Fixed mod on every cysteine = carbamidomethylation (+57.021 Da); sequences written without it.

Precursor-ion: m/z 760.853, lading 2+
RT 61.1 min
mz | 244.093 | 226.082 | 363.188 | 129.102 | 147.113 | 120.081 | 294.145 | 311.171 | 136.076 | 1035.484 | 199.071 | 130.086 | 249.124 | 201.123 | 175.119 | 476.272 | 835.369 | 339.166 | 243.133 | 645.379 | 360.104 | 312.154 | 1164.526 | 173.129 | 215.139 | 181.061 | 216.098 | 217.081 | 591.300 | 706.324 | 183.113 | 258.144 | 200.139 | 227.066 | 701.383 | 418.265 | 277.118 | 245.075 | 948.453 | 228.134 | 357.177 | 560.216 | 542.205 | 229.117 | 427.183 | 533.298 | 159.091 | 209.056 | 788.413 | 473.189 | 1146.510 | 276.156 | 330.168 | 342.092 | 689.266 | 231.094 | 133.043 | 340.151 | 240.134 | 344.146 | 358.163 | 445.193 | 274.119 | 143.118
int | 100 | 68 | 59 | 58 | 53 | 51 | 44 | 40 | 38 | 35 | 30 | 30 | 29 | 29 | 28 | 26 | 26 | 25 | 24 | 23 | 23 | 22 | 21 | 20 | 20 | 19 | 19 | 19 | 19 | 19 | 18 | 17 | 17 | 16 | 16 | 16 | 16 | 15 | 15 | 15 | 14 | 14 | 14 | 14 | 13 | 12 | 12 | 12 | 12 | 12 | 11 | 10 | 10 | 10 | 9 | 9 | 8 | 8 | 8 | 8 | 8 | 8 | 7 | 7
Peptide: ENIESLEDDISEK
How sure: confident
Modifications: none
Monoisotopic mass: 1519.6890 Da
Matched intensity: 68%
Bonds covered: 11 of 12
Source protein: Chromosome partition protein Smc (smc, Q73ML2)
Position in protein: 330-342
Species: Treponema denticola
Residues whose order the peaks leave open: E1-N2
Fragment annotation:
m/z 129.102: y1-H2O
m/z 130.086: y1-NH3
m/z 147.113: y1
m/z 173.129: int SL-CO
m/z 183.113: int SL-H2O
m/z 199.071: int ES-H2O
m/z 200.139: int NI-CO
m/z 201.123: int SL
m/z 215.139: int IE-CO
m/z 216.098: a2
m/z 217.081: int ES
m/z 226.082: b2-H2O
m/z 227.066: b2-NH3
m/z 228.134: int NI
m/z 229.117: int DI
m/z 243.133: int IE
m/z 244.093: b2
m/z 245.075: int ED
m/z 258.144: y2-H2O
m/z 276.156: y2
m/z 312.154: int IES-H2O
m/z 330.168: int IES
m/z 339.166: b3-H2O
m/z 340.151: b3-NH3
m/z 342.092: int EDD-H2O
m/z 344.146: int DDI
m/z 357.177: b3
m/z 358.163: int LED
m/z 360.104: int EDD
m/z 363.188: y3
m/z 445.193: int SLED
m/z 473.189: int LEDD
m/z 476.272: y4
m/z 591.300: y5
m/z 706.324: y6
m/z 835.369: y7
m/z 948.453: y8
m/z 1035.484: y9
m/z 1146.510: y10-H2O
m/z 1164.526: y10

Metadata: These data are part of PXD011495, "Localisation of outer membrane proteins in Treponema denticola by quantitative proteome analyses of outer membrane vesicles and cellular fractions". The specimen is from Treponema denticola ATCC 35405. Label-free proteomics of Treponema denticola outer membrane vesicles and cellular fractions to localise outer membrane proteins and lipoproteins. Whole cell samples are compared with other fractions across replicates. Recorded for this sample: strain: ATCC 35405. The protein sample was treated with trypsin for digestion. Tandem mass spectra were obtained on Q Exactive.